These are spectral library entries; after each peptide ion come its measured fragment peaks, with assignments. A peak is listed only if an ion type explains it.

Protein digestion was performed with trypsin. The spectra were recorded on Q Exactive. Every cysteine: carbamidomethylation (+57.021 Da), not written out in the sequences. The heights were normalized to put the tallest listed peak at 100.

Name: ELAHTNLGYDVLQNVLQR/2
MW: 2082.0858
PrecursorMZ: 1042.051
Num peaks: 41
175.119 9 y1
181.109 3 int AH-CO
200.140 4 int NL-CO
209.103 5 int AH
215.139 3 a2
228.134 4 int NL
239.114 5 int HT
303.178 3 y2
416.262 8 y3
423.236 7 a4
433.220 7 b4-H2O
451.229 11 b4
515.331 4 y4
534.267 8 b5-H2O
552.279 9 b5
629.373 8 y5
648.311 11 b6-H2O
666.322 6 b6
757.432 13 y6
761.396 8 b7-H2O
779.405 8 b7
818.416 4 b8-H2O
836.427 3 b8
870.516 15 y7
969.585 35 y8
1084.611 24 y9
1096.506 3 b10-H2O
1114.518 5 b10
1213.583 4 b11
1247.677 19 y10
1287.667 6 y11-NH3
1304.695 100 y11
1326.665 4 b12
1417.780 40 y12
1514.796 11 y13-NH3
1531.827 67 y13
1614.853 7 y14-H2O
1632.871 82 y14
1667.835 5 b15
1751.915 31 y15-H2O
1769.932 26 y15
Estimated confidence: 99%